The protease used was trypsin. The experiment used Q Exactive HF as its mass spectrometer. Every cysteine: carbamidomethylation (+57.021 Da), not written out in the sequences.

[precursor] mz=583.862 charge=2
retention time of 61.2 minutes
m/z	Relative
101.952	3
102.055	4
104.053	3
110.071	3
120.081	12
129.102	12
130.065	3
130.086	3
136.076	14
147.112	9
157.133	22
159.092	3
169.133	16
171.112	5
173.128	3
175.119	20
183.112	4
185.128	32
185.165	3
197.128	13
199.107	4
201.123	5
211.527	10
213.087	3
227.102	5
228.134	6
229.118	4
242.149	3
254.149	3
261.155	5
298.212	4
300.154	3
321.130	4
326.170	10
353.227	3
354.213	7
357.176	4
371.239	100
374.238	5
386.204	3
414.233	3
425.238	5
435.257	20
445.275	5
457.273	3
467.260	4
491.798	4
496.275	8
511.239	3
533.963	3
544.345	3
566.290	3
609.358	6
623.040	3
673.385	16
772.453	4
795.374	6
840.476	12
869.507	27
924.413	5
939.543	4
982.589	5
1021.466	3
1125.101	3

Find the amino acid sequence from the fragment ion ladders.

With m/z 583.862 and charge 2+, the precursor has a neutral mass of 1165.709 Da.

y ladder as read from the C-terminus, with water plus a proton (19.018) as the base:
y1 147.112: +128.094 = K
y2 261.155: +114.043 = N
y3 374.238: +113.083 = L/I
y4 445.275: +71.037 = A
y5 544.345: +99.070 = V
y6 673.385: +129.040 = E
y7 772.453: +99.068 = V
y8 869.507: +97.054 = P
y9 982.589: +113.082 = L/I
Beyond the last y ion, up to the whole peptide (MH+): 184.13 = a mass that would fit A + L/I

b ions in order from the N-terminus, measured from a proton (1.007):
b2 185.128: +184.121 = a mass that would fit A + L/I
b3 298.212: +113.084 = L/I

Sequence with mass gaps: {184.121}LPVEVALNK. L stands for leucine or isoleucine, which have the same mass.

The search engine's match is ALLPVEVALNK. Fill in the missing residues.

AL weighs 184.121, for the gap of 184.121.
Total: 1165.707 Da calculated, 1165.709 Da from the precursor.

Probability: 99%
Fragment matches:
147.112,y1+
261.155,y2+
374.238,y3+
445.275,y4+
544.345,y5+
673.385,y6+
772.453,y7+
869.507,y8+
435.257,y8++
982.589,y9+
491.798,y9++
185.128,b2+
298.212,b3+
129.102,y1-H2O+
130.086,y1-NH3+
157.133,a2+
300.154,internal-EVA
326.170,internal-PVE
425.238,internal-PVEV
496.275,internal-PVEVA
609.358,internal-PVEVAL
102.055,imm E